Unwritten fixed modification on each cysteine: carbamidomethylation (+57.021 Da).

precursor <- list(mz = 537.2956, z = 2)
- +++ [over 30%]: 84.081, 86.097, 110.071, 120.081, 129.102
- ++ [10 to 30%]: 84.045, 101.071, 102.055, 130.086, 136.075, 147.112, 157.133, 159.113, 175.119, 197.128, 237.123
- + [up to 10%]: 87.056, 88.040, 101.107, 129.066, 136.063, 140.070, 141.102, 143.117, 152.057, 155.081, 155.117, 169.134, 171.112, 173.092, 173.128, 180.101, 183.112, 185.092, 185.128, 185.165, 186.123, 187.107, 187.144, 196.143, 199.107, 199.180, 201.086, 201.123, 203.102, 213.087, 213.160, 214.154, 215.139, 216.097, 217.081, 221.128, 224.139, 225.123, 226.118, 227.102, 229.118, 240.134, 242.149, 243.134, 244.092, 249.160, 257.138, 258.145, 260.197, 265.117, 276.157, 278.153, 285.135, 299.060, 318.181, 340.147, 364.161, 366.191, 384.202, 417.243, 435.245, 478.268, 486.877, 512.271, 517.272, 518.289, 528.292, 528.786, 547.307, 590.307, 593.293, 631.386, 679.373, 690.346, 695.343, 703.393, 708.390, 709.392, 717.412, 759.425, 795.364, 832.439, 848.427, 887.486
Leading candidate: QLELENTVK
ID confidence: 50%
Next best: QIEEEVKAK (20%)
Neutral mass: 1072.577 Da
Fragment matches (first sequence): 147.11 [y1], 590.31 [y5], 703.39 [y6], 832.44 [y7], 242.15 [b2], 129.10 [y1-H2O], 130.09 [y1-NH3], 224.14 [b2-H2O], 225.12 [b2-NH3], 101.07 [a1], 214.15 [a2], 528.29 [precursor-H2O^2+], 528.79 [precursor-NH3^2+], 84.05 [immonium E-H2O], 84.08 [immonium K-NH3], 86.10 [immonium L/I], 87.06 [immonium N], 101.11 [immonium K], 102.06 [immonium E]

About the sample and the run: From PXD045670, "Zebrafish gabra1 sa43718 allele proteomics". The analysed material came from Danio rerio. Proteomics of whole brain homogenates from zebrafish larvae carrying the gabra1 sa43718 nonsense allele compared with wildtype siblings. Pools of nine brains per genotype with two biological replicates were analysed to find proteins with abnormal expression after loss of gabra1 function. Sample details: material: whole brain homogenate. Digestion: trypsin. Measured on Q Exactive.